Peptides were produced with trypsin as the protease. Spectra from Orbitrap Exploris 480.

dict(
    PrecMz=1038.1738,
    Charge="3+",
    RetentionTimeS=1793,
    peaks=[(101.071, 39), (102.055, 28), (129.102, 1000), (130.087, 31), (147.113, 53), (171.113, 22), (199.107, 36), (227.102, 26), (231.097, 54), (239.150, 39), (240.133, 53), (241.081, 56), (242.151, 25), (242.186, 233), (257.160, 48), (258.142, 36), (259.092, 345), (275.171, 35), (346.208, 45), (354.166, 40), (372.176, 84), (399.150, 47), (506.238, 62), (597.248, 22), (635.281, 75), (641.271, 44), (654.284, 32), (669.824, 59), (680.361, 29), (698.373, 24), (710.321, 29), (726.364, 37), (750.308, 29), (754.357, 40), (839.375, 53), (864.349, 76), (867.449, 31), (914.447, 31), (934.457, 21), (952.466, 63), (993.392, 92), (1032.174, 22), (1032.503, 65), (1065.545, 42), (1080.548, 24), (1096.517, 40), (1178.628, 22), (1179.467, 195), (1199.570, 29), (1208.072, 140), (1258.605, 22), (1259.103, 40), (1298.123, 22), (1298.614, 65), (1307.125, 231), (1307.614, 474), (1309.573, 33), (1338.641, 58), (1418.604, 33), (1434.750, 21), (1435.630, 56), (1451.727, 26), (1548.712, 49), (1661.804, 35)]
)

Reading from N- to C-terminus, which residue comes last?
Lysine [K].

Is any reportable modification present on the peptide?
Reportable modification: yes; carbamidomethylation on C23.

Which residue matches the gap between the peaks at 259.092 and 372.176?
The interval measures 113.084 and matches leucine or isoleucine (L/I), residue mass 113.084.

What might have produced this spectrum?
EELKPTPEGDLEILLQKWENDEC(cam)AQK - 99%

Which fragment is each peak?
147.113 y1; 275.171 y2; 346.208 y3; 506.238 y4; 635.281 y5; 750.308 y6; 864.349 y7; 993.392 y8; 1179.467 y9; 654.284 y10^2; 1435.630 y11; 1548.712 y12; 1661.804 y13; 952.466 y15^2; 1208.072 y20^2; 1258.605 y21^2; 1307.125 y22^2; 914.447 y23^3; 259.092 b2; 372.176 b3; 698.373 b6; 1096.517 b10; 1338.641 b12; 669.824 b12^2; 1451.727 b13; 726.364 b13^2; 129.102 y1-H2O; 130.087 y1-NH3; 257.160 y2-H2O; 258.142 y2-NH3; 1418.604 y11-NH3; 1199.570 y20-NH3^2; 1298.123 y22-H2O^2; 1298.614 y22-NH3^2; 241.081 b2-H2O; 354.166 b3-H2O; 680.361 b6-H2O; 102.055 a1; 231.097 a2; 1032.174 p-H2O^3; 1032.503 p-NH3^3; 171.113 PT-CO internal; 199.107 PT internal; 227.102 PE internal; 242.151 LQ internal; 242.186 LK internal; 399.150 PEGD internal; 597.248 PTPEGD internal; 101.071 imm Q; 1259.103 y21^2 isotope